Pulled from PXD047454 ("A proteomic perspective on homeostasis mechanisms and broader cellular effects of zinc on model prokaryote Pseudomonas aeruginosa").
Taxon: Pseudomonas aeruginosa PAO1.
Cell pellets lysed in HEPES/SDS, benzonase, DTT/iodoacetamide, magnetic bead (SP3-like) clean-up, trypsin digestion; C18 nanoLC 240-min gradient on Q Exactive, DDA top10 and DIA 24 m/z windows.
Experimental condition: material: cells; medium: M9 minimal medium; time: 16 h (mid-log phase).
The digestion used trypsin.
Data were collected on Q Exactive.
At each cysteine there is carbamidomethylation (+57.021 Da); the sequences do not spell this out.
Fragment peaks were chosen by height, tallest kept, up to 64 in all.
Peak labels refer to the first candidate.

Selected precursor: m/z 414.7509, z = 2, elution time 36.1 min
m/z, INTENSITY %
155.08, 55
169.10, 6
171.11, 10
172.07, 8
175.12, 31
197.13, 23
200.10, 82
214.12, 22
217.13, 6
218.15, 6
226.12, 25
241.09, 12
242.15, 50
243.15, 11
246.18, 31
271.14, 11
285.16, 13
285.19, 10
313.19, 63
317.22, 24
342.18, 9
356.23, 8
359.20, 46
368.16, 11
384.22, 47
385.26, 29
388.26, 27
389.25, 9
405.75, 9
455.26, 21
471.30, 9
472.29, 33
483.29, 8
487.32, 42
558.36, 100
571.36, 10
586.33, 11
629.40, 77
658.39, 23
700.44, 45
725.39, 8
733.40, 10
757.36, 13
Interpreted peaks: 246.18 (y2 +VK) | 317.22 (y3 +A) | 388.26 (y4 +A) | 487.32 (y5 +V) | 558.36 (y6 +A) | 629.40 (y7 +A) | 700.44 (y8 +A) | 200.10 (b3 +GAA) | 271.14 (b4 +A) | 342.18 (b5 +A) | 243.15 (a4) | 405.75 (parent-H2O²⁺) | 171.11 (AV internal) | 214.12 (AAA internal) | 242.15 (AAV internal) | 285.16 (AAAA internal) | 313.19 (AAAV internal)
Ranking: {"GAAAAVAAVK": "confident, 99%"}
Mods: none | Monoisotopic mass: 827.4865 Da | Error: +0.9 ppm | Matched intensity: 57% | Bonds covered: 7 of 9 | From protein: Cysteine protease (PA2044, Q9I271) | Taxon: Pseudomonas aeruginosa